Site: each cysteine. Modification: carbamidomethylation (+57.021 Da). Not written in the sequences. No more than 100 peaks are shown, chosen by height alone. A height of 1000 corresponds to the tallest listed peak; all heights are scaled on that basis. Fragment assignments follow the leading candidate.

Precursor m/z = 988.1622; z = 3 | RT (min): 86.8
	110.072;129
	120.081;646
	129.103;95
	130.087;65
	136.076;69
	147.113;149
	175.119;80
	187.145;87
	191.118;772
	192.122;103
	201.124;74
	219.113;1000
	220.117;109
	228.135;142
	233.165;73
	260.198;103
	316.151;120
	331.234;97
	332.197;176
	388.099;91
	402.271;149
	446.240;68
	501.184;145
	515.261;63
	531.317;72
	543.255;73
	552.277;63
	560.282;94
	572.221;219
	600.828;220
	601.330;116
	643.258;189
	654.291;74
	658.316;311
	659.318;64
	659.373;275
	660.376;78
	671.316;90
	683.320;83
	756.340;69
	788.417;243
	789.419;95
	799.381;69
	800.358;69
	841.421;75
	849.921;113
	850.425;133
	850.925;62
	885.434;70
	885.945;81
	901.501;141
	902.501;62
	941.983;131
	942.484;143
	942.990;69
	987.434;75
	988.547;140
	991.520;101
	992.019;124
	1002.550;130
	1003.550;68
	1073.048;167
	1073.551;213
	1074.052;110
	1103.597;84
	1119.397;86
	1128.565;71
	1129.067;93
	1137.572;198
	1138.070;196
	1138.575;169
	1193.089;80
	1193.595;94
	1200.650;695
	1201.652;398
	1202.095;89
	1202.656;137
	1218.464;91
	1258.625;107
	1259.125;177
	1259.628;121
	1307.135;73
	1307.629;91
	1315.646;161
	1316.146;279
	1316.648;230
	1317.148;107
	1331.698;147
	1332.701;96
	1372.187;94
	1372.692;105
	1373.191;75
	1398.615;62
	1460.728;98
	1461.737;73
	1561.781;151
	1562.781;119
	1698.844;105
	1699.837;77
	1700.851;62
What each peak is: 110.072 = Imm-H | 120.081 = Imm-F | 129.103 = y1-H2O | 130.087 = y1-NH3 | 136.076 = Imm-Y | 147.113 = y1 | 191.118 = a2 | 192.122 = a2 iso1 | 219.113 = b2 | 220.117 = b2 iso1 | 228.135 = int(LN) | 260.198 = y2 | 331.234 = y3 | 332.197 = b3 | 402.271 = y4 | 446.240 = b4 | 531.317 = y5 | 543.255 = b5-NH3 | 560.282 = b5 | 600.828 = y12++ | 601.330 = y12++ iso1 | 659.373 = y7 | 660.376 = y7 iso1 | 671.316 = b6-NH3 | 788.417 = y8 | 789.419 = y8 iso1 | 799.381 = b7-H2O | 800.358 = b7-NH3 | 849.921 = y16++ | 850.425 = y16++ iso1 | 850.925 = y16++ iso2 | 885.434 = y17++ | 901.501 = y9 | 902.501 = y9 iso1 | 941.983 = y18++ | 942.484 = y18++ iso1 | 942.990 = y18++ iso2 | 991.520 = y19++ | 992.019 = y19++ iso1 | 1002.550 = y10 | 1003.550 = y10 iso1 | 1073.048 = y20++ | 1073.551 = y20++ iso1 | 1074.052 = y20++ iso2 | 1103.597 = y11 | 1128.565 = y21-H2O++ | 1129.067 = y21-H2O++ iso1 | 1137.572 = y21++ | 1138.070 = y21++ iso1 | 1138.575 = y21++ iso2 | 1200.650 = y12 | 1201.652 = y12 iso1 | 1202.656 = y12 iso2 | 1258.625 = y23++ | 1259.125 = y23++ iso1 | 1259.628 = y23++ iso2 | 1315.646 = y24++ | 1316.146 = y24++ iso1 | 1316.648 = y24++ iso2 | 1317.148 = y24++ iso3 | 1331.698 = y13 | 1332.701 = y13 iso1 | 1372.187 = y25++ | 1372.692 = y25++ iso1 | 1373.191 = y25++ iso2 | 1460.728 = y14 | 1461.737 = y14 iso1 | 1561.781 = y15 | 1562.781 = y15 iso1 | 1698.844 = y16 | 1699.837 = y16 iso1 | 1700.851 = y16 iso2
Sequence: AFLNNQEYVLAHTEMPTTLEGAEAAIK via the M+1 peak - good
Modified residues: none; Formula: C131H205N33O43S; Backbone bonds with an ion: 24 of 26; Order not shown by the fragments: A1-F2, G21-A22

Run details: The analysed material came from Homo sapiens. Conditions of this sample: material: kidney tissue; method: LC-MS/MS, Q Exactive HF. Fragmentation = HCD.